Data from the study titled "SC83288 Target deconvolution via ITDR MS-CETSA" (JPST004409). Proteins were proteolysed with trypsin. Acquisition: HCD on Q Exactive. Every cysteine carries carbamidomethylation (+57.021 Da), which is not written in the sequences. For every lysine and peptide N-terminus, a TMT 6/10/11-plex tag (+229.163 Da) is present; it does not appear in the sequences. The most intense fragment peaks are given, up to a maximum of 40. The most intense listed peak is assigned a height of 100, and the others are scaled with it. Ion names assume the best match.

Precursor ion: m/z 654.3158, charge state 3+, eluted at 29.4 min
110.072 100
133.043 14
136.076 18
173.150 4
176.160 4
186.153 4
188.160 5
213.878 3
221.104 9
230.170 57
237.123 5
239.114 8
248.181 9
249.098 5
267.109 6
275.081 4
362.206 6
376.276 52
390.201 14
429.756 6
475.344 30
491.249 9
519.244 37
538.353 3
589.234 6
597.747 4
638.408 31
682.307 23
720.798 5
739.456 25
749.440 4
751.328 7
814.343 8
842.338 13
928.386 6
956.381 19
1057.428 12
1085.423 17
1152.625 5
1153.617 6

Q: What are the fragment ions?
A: 376.276 is y1, 475.344 is y2, 638.408 is y3, 739.456 is y4, 390.201 is b1, 519.244 is b2, 682.307 is b3, 842.338 is b4, 956.381 is b5, 1085.423 is b6, 429.756 is y5-H2O++, 362.206 is a1, 491.249 is a2, 814.343 is a4, 928.386 is a5, 1057.428 is a6, 221.104 is internal HT-H2O, 239.114 is internal HT, 249.098 is internal EH-H2O, 267.109 is internal EH, 275.081 is internal CN, 110.072 is imm H, 133.043 is imm C(cam), 136.076 is imm Y, 230.170 is cleaved tag

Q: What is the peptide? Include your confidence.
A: CEYCNEHTYVK (confident, 99%)

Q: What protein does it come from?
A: Merozoite surface protein 9 (MSP9, Q8I5D2), residues 49 to 59.